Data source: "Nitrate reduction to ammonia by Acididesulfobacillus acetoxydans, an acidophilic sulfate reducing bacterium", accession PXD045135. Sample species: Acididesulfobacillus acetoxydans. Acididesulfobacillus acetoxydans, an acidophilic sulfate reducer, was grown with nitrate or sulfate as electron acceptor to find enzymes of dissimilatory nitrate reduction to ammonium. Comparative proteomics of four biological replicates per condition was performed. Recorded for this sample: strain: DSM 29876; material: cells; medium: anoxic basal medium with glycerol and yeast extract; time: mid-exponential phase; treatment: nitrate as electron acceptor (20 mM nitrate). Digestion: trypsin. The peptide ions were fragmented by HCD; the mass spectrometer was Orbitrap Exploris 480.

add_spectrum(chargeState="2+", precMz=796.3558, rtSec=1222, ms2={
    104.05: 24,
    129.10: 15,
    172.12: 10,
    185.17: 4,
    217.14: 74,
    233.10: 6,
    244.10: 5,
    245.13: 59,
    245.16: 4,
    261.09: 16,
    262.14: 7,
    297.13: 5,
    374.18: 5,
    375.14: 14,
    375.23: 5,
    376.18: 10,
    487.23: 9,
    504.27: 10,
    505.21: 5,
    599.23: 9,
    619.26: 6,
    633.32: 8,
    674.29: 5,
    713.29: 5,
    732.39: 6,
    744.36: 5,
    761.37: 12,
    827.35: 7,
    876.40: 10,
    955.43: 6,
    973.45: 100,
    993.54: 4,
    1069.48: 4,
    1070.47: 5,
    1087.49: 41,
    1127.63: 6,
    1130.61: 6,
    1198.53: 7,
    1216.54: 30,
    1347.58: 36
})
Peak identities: 973.45 = y8; 217.14 = a2; 245.13 = b2; 1087.49 = y9; 1347.58 = y11; 1216.54 = y10; 104.05 = immonium M; 261.09 = int. ME; 129.10 = y1-18; 375.14 = int. MEN; 761.37 = y6; 504.27 = y4; 376.18 = b3; 876.40 = y7; 599.23 = int. PDQEE; 487.23 = y8^2+; 633.32 = y5; 1198.53 = y10-18; 262.14 = y2; 955.43 = y8-18; 233.10 = int. ME-28; 619.26 = b5; 375.23 = y3; 244.10 = int. EN; 374.18 = int. LME; 744.36 = y6-17; 505.21 = b4; 674.29 = y11^2+; 1070.47 = y9-17; 1069.48 = y9-18
Leading candidate: MLMENPDQEELDK, 99%
PTMs: none; Bonds covered: 10 of 12; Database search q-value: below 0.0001; Neutral mass: 1590.697 Da